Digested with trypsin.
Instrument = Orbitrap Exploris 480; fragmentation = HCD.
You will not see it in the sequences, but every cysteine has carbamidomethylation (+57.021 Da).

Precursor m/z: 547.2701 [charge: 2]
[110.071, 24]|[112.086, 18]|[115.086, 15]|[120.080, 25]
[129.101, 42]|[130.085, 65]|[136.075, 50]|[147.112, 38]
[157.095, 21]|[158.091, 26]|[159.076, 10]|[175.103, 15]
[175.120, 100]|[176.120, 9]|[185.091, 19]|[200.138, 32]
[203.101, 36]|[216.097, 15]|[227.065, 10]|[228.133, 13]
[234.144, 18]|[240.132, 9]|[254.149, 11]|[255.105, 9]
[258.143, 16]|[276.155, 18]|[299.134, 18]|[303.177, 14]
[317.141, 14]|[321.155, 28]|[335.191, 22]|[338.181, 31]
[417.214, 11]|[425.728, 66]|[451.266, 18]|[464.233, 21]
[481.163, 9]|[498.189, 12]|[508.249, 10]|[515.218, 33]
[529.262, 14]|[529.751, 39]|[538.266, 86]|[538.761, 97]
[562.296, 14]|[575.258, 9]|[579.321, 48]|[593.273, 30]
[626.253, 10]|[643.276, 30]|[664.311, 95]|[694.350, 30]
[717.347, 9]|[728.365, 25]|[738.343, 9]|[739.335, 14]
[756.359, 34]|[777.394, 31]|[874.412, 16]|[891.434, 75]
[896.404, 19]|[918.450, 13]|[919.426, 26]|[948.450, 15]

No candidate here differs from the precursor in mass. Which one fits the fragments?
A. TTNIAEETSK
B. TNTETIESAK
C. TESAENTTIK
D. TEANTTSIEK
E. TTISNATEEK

The answer is A. b and y ions matched in the spectrum: 10 for A, 4 for B, 1 for C, 2 for D and 4 for E.

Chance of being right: 99%
Fragment ions:
538.761,precursor-NH3++
664.311,y6
538.266,precursor-H2O++
891.434,y8
130.085,y1-NH3
129.101,y1-H2O
147.112,y1
203.101,b2
777.394,y7
593.273,y5
335.191,y3
464.233,y4
185.091,b2-H2O
299.134,b3-H2O
234.144,y2
874.412,y8-NH3
317.141,b3
575.258,y5-H2O